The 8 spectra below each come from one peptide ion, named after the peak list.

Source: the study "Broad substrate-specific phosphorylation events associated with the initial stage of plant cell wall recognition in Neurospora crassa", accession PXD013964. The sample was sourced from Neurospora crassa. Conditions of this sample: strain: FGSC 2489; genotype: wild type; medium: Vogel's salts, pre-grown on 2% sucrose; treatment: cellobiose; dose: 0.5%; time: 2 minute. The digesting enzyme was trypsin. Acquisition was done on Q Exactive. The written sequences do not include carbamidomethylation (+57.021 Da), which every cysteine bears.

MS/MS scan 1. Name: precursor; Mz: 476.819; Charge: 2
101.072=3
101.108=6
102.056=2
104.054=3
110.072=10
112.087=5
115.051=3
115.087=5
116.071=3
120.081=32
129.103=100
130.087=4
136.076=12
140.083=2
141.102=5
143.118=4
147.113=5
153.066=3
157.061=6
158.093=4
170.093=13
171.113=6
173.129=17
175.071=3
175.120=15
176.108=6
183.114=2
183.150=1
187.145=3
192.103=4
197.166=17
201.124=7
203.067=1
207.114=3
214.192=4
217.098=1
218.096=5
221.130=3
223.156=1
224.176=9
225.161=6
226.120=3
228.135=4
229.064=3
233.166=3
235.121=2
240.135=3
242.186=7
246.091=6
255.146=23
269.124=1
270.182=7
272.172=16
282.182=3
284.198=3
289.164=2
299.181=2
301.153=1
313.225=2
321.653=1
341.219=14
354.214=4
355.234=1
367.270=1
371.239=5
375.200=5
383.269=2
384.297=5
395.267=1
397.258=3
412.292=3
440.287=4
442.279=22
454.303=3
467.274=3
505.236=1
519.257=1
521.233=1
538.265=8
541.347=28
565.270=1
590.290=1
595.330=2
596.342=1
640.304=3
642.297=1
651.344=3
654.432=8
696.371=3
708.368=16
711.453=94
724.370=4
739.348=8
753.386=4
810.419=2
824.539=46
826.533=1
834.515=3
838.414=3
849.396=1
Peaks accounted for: 101.11 [a_1], 112.09 [R-NH3 immonium], 143.12 [int(LG-CO)], 158.09 [y_1-NH3], 171.11 [int(LG)], 175.12 [y_1], 214.19 [a_2], 224.18 [b_2-H2O], 225.16 [b_2-NH3], 242.19 [b_2], 255.15 [y_2-NH3], 270.18 [int(GLV)], 272.17 [y_2], 282.18 [b_3-NH3], 284.20 [int(LGL)], 341.22 [int(GLVA)], 354.21 [y_3-NH3], 371.24 [y_3], 383.27 [int(LGLV)], 384.30 [a_4], 395.27 [b_4-NH3], 412.29 [b_4], 442.28 [y_4], 541.35 [y_5], 654.43 [y_6], 711.45 [y_7], 824.54 [y_8]
Possible sequences:
- KLGLVAVPR [99%]
Molecular formula: C44H81N13O10; Bond coverage: 8 of 8; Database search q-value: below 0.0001; From protein: Large ribosomal subunit protein bL27m (mrp7, Q1K730); Observed mass: 951.623 Da; Stretches of unproven order: none

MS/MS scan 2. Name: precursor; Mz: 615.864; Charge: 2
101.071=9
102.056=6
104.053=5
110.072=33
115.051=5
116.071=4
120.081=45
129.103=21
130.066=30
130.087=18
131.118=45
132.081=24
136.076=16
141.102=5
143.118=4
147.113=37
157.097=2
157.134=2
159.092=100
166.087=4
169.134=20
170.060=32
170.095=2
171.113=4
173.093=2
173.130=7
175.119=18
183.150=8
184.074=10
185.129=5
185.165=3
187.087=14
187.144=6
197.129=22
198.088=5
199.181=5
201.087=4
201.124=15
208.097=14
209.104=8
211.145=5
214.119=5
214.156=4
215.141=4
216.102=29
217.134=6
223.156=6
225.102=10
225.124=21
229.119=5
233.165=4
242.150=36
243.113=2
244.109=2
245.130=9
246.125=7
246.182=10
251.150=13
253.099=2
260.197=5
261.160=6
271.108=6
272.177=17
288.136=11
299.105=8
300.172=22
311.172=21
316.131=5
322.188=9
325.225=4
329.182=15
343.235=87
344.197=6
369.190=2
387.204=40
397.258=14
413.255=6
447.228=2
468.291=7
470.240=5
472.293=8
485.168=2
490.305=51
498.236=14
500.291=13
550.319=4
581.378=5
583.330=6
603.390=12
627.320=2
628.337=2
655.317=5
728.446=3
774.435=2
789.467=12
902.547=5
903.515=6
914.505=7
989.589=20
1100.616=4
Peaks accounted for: 101.07 [Q immonium], 120.08 [F immonium], 129.10 [y_1-H2O], 130.09 [y_1-NH3], 147.11 [y_1], 159.09 [W immonium], 214.16 [a_2], 225.12 [b_2-NH3], 242.15 [b_2], 246.18 [y_2], 311.17 [b_3-H2O], 325.23 [y_3-H2O], 329.18 [b_3], 343.24 [y_3], 344.20 [int(FPV)], 369.19 [int(SLW-H2O)], 387.20 [int(SLW)], 413.26 [int(LWI)], 472.29 [y_4-H2O], 490.31 [y_4], 500.29 [int(SLWI)], 550.32 [y_9-H2O++], 603.39 [y_5], 789.47 [y_6], 902.55 [y_7], 989.59 [y_8], 1100.62 [y_9-NH3]
Possible sequences:
- IQSLWIFPVK [99%]
Molecular formula: C62H95N13O13; Bond coverage: 8 of 9; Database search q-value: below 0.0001; From protein: MOSC domain-containing protein (NCU07678, V5INW0); Observed mass: 1229.713 Da; Stretches of unproven order: I1-Q2

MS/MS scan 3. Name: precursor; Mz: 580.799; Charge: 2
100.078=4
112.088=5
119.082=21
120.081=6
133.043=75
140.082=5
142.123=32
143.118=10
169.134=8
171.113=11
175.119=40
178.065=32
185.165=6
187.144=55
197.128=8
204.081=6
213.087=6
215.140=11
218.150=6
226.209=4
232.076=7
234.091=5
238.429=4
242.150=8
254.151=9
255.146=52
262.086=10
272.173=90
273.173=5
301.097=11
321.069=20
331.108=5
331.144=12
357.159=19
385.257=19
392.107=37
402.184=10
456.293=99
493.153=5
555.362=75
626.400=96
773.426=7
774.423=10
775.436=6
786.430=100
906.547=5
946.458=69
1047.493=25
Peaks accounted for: 112.09 [R-NH3 immonium], 133.04 [C(cam) immonium], 143.12 [int(AV-CO)], 171.11 [int(AV)], 175.12 [y_1], 187.14 [a_2], 197.13 [b_2-H2O], 204.08 [int(CA-CO)], 215.14 [b_2], 232.08 [int(CA)], 234.09 [int(TC-CO)], 242.15 [int(AVA)], 255.15 [y_2-NH3], 262.09 [int(TC)], 272.17 [y_2], 321.07 [int(CC)], 331.14 [int(CAV)], 357.16 [b_3-H2O], 385.26 [y_3], 392.11 [int(CCA)], 402.18 [int(CAVA)], 456.29 [y_4], 493.15 [int(TCCA)], 555.36 [y_5], 626.40 [y_6], 786.43 [y_7], 946.46 [y_8]
Possible sequences:
- ITCCAVAIPR [99%]
Molecular formula: C48H85N15O14S2; Bond coverage: 8 of 9; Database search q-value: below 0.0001; From protein: Pyruvate decarboxylase (cfp, P33287); Observed mass: 1159.583 Da; Stretches of unproven order: I1-T2

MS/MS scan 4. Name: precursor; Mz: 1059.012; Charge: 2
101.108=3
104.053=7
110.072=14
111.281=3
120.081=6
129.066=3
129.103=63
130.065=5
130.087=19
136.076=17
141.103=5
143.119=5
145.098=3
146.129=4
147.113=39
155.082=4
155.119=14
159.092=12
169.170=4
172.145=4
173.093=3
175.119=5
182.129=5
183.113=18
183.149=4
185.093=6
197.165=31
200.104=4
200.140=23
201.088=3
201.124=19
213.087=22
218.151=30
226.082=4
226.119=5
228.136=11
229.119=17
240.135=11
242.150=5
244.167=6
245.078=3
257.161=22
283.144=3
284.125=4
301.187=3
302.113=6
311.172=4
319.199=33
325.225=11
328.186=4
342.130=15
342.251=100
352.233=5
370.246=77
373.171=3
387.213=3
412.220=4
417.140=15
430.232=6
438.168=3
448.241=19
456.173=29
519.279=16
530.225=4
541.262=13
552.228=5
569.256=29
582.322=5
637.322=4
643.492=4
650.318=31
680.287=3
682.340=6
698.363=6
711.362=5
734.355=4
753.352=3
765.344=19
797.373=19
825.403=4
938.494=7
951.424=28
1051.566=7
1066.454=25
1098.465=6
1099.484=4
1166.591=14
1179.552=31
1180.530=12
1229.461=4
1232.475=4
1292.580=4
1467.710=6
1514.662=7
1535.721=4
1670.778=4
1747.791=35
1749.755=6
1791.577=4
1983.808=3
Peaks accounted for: 101.11 [a_1], 104.05 [M immonium], 129.07 [int(AG)], 129.10 [y_1-H2O], 130.09 [y_1-NH3], 145.10 [int(TA-CO)], 147.11 [y_1], 155.08 [int(TA-H2O)], 159.09 [W immonium], 172.15 [a_2], 173.09 [int(TA)], 182.13 [b_2-H2O], 183.11 [b_2-NH3], 185.09 [int(PD-CO)], 200.14 [b_2], 201.09 [int(AE)], 201.12 [y_2-NH3], 213.09 [int(PD)], 218.15 [y_2], 228.14 [int(NI)], 229.12 [int(LD)], 240.14 [b_3-NH3], 242.15 [int(AGI)], 245.08 [int(DE)], 257.16 [b_3], 301.19 [y_3-H2O], 302.11 [int(DW)], 319.20 [y_3], 342.13 [int(PDE)], 342.25 [a_4], 352.23 [b_4-H2O], 370.25 [b_4], 373.17 [int(AETA)], 417.14 [int(DWD)], 430.23 [y_4-H2O], 448.24 [y_4], 456.17 [int(PDEN)], 519.28 [y_5], 530.23 [int(LDWD)], 569.26 [int(PDENI)], 582.32 [b_6], 650.32 [y_6], 682.34 [int(PDENIL)], 711.36 [b_7], 734.36 [b_13++], 765.34 [y_7], 825.40 [b_8], 938.49 [b_9], 951.42 [y_8], 1051.57 [b_10], 1066.45 [y_9], 1166.59 [b_11], 1179.55 [y_10], 1467.71 [b_13], 1535.72 [y_13], 1747.79 [y_15]
Possible sequences:
- KAGIPDENILDWDMAETAK [99%]
Molecular formula: C92H145N23O32S; Bond coverage: 16 of 18; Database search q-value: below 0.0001; From protein: Saccharopine dehydrogenase [NAD(+), L-lysine-forming] (lys-4, Q7SFX6); Observed mass: 2116.009 Da; Stretches of unproven order: K1-A2, P5-D6

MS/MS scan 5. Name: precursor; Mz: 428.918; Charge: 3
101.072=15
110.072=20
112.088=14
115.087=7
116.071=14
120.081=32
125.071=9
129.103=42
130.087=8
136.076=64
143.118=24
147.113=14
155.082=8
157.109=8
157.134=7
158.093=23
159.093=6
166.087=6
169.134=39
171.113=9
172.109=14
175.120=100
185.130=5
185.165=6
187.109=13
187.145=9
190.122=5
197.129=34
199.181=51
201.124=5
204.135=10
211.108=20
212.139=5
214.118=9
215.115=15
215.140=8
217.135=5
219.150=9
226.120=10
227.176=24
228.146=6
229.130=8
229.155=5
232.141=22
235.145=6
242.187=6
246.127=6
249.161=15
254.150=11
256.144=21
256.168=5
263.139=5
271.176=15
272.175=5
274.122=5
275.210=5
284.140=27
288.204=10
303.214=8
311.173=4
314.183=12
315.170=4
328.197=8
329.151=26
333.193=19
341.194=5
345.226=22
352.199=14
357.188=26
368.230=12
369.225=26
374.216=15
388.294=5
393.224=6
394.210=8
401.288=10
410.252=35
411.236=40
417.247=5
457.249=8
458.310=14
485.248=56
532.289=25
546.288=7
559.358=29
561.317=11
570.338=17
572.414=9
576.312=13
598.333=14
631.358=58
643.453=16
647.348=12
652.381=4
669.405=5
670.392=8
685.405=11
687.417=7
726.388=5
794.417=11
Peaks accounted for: 101.07 [Q immonium], 112.09 [R-NH3 immonium], 157.11 [y_1-H2O], 158.09 [y_1-NH3], 175.12 [y_1], 215.12 [y_2-NH3], 228.15 [b_2], 232.14 [y_2], 271.18 [y_5-H2O++], 328.20 [y_3-NH3], 345.23 [y_3], 357.19 [b_3], 458.31 [y_4], 485.25 [b_4], 559.36 [y_5], 570.34 [a_5], 598.33 [b_5], 669.41 [y_6-H2O], 670.39 [y_6-NH3], 687.42 [y_6], 726.39 [b_6]
Possible sequences:
- RAEQLQTIIGR [99%]
Molecular formula: C54H97N19O17; Bond coverage: 9 of 10; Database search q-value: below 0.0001; From protein: Threonine dehydratase (NCU02450, V5IKK2); Observed mass: 1283.732 Da; Stretches of unproven order: R1-A2

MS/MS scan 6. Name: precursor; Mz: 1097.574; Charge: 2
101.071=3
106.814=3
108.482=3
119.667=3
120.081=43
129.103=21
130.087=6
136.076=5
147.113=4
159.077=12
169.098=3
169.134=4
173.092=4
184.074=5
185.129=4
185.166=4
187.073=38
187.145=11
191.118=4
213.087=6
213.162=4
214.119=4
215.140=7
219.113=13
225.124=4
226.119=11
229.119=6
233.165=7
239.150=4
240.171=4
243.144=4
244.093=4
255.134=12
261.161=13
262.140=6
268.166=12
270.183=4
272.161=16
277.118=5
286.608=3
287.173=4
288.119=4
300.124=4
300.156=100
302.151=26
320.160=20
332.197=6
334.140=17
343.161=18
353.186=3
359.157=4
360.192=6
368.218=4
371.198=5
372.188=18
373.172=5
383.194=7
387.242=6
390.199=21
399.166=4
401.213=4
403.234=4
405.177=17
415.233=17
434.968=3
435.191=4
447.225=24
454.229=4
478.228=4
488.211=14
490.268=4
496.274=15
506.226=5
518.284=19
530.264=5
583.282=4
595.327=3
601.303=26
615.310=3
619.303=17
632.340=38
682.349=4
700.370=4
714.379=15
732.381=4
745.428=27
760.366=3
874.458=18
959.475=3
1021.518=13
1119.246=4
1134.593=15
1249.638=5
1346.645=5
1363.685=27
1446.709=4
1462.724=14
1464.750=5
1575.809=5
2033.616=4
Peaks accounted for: 101.07 [Q immonium], 120.08 [F immonium], 129.10 [y_1-H2O], 130.09 [y_1-NH3], 147.11 [y_1], 159.08 [a_2], 173.09 [int(AT)], 185.13 [int(AI)], 185.17 [int(LV-CO)], 187.07 [b_2], 187.15 [int(TL-CO)], 191.12 [int(FA-CO)], 213.16 [int(LV)], 214.12 [int(VN)], 215.14 [int(TL)], 219.11 [int(FA)], 229.12 [int(DL)], 233.17 [int(IF-CO)], 243.14 [int(NK)], 244.09 [int(QD)], 261.16 [int(IF)], 262.14 [y_2], 272.16 [a_3], 277.12 [int(FE)], 300.16 [b_3], 302.15 [int(FAT-H2O)], 320.16 [int(FAT)], 332.20 [int(AIF)], 343.16 [int(NDL)], 372.19 [y_3-H2O], 373.17 [y_3-NH3], 390.20 [y_3], 403.23 [int(AIFA)], 447.23 [b_4], 518.28 [y_4], 601.30 [b_6-H2O], 615.31 [y_5-NH3], 619.30 [b_6], 632.34 [y_5], 682.35 [y_11++], 714.38 [b_7-H2O], 732.38 [b_7], 745.43 [y_6], 874.46 [y_7], 1021.52 [y_8], 1134.59 [y_9], 1249.64 [y_10], 1346.65 [y_11-NH3], 1363.69 [y_11], 1575.81 [y_13]
Possible sequences:
- DAIFATLVNDLFELNKQDK [99%]
Molecular formula: C99H156N24O32; Bond coverage: 16 of 18; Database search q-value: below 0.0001; From protein: guanosine-diphosphatase (NCU03713, Q1K7Y7); Observed mass: 2193.133 Da; Stretches of unproven order: D1-A2, A5-T6

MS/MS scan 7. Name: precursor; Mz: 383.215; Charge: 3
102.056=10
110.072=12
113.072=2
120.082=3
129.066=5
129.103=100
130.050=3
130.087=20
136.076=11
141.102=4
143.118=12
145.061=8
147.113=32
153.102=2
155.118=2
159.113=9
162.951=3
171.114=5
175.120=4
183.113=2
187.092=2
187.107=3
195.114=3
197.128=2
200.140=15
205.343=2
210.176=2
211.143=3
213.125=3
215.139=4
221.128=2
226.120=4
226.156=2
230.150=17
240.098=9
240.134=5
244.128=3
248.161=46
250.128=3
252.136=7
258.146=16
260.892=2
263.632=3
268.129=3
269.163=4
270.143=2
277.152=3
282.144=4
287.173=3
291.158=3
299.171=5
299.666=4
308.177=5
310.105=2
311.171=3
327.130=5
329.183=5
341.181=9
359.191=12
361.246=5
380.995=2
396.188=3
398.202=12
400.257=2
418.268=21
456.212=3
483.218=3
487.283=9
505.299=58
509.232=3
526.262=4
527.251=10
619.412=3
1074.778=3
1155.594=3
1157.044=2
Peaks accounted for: 102.06 [E immonium], 129.10 [y_1-H2O], 130.09 [y_1-NH3], 143.12 [int(GL-CO)], 145.06 [int(SG)], 147.11 [y_1], 159.11 [int(SV-CO)], 171.11 [int(GL)], 183.11 [b_2-NH3], 187.11 [int(SV)], 197.13 [int(LT-H2O)], 200.14 [b_2], 215.14 [int(LT)], 226.12 [int(VSG-H2O)], 230.15 [y_2-H2O], 240.13 [int(KE-H2O)], 244.13 [int(VSG)], 248.16 [y_2], 258.15 [int(KE)], 263.63 [b_5-H2O++], 311.17 [b_3-H2O], 329.18 [b_3], 359.19 [int(SGLT)], 361.25 [y_3], 400.26 [y_4-H2O], 418.27 [y_4], 505.30 [y_5], 526.26 [b_5-H2O], 527.25 [b_5-NH3]
Possible sequences:
- AKEQSVSGLTK [99%]
Molecular formula: C48H86N14O18; Bond coverage: 7 of 10; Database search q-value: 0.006; From protein: Dihydrolipoyl dehydrogenase (NCU02407, Q7S477); Observed mass: 1146.623 Da; Stretches of unproven order: A1-K2, Q4-V6

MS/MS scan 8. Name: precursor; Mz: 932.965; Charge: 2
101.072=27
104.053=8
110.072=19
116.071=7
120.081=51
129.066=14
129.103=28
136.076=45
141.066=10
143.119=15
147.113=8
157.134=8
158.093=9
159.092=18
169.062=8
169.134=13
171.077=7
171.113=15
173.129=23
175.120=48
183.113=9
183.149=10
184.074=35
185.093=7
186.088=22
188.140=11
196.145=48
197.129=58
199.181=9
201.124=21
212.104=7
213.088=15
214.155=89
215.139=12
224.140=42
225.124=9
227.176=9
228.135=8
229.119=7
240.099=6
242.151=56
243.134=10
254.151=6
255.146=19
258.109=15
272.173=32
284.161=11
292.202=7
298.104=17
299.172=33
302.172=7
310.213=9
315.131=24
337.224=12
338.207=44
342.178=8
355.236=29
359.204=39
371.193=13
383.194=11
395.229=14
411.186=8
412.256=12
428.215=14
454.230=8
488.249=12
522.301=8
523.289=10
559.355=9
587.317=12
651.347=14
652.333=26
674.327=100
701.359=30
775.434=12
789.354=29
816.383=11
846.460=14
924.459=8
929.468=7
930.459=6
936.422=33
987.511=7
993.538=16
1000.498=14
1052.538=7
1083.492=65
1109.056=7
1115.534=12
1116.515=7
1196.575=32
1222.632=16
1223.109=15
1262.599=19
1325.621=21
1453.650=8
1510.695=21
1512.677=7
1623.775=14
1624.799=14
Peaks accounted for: 101.07 [a_1], 120.08 [F immonium], 143.12 [int(LG-CO)], 158.09 [y_1-NH3], 159.09 [W immonium], 171.11 [int(LG)], 175.12 [y_1], 185.09 [int(SP)], 186.09 [int(GQ)], 199.18 [int(LL-CO)], 214.16 [a_2], 215.14 [int(EI-CO)], 224.14 [b_2-H2O], 225.12 [b_2-NH3], 227.18 [int(LL)], 240.10 [int(QE-H2O)], 242.15 [b_2], 243.13 [int(EI)], 255.15 [y_2-NH3], 258.11 [int(QE)], 272.17 [y_2], 299.17 [int(LGQ)], 315.13 [int(GQE)], 337.22 [b_3-H2O], 338.21 [b_3-NH3], 342.18 [y_3-NH3], 355.24 [b_3], 359.20 [y_3], 371.19 [int(QEI)], 395.23 [b_4-NH3], 412.26 [b_4], 428.22 [int(LGQE)], 488.25 [y_4], 522.30 [b_5-H2O], 523.29 [b_5-NH3], 651.35 [b_6-H2O], 652.33 [b_6-NH3], 674.33 [y_5], 789.35 [y_6], 924.46 [precursor-NH3++], 936.42 [y_7], 1083.49 [y_8], 1196.58 [y_9], 1325.62 [y_10], 1510.70 [y_12], 1623.78 [y_13]
Possible sequences:
- QLLGQEIFFDWESPR [99%]
Molecular formula: C87H125N21O25; Bond coverage: 13 of 14; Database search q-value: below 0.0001; From protein: Isocitrate lyase (acu-3, P28299); Observed mass: 1863.915 Da; Stretches of unproven order: Q1-L2